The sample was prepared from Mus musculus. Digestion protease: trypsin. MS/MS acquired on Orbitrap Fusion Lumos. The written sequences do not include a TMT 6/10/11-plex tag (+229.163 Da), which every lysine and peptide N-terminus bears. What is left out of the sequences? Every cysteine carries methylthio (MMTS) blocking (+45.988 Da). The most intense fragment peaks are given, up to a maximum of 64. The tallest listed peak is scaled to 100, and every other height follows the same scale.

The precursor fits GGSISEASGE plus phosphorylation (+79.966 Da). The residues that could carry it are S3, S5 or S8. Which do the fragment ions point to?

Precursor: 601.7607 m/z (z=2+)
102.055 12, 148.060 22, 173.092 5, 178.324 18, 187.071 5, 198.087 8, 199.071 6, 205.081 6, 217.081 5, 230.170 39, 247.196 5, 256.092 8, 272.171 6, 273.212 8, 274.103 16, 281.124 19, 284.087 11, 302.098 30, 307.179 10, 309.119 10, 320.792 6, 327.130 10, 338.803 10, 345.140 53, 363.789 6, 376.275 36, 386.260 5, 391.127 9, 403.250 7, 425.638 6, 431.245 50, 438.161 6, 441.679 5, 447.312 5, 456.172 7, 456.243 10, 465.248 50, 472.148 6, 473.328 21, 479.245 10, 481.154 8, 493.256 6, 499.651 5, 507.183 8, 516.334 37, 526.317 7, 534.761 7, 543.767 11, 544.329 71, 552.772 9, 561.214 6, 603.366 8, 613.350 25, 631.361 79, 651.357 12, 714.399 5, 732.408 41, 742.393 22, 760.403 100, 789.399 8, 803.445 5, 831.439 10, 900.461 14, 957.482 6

The modification lies on S8, hence GGSISEAS(ph)GE. S8 fits b5 at 631.361, b6 at 760.403 and b7 at 831.439; the alternative, S5, fails to. Agreement with b4 at 544.329, b5 at 631.361 and b6 at 760.403 is found for S8 but not for S3.

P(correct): 99%
Fragment assignments: {"102.055": "E immonium", "148.060": "y1", "187.071": "y2-H2O", "199.071": "int. SE-H2O", "205.081": "y2", "217.081": "int. SE", "230.170": "tag ion", "274.103": "y3-H3PO4", "345.140": "y4-H3PO4", "403.250": "a3", "431.245": "b3", "516.334": "a4", "526.317": "b4-H2O", "544.329": "b4", "552.772": "prec-H3PO4^2", "561.214": "y6-H3PO4", "603.366": "a5", "613.350": "b5-H2O", "631.361": "b5", "732.408": "a6", "742.393": "b6-H2O", "760.403": "b6", "803.445": "a7", "831.439": "b7", "900.461": "b8-H3PO4", "957.482": "b9-H3PO4"}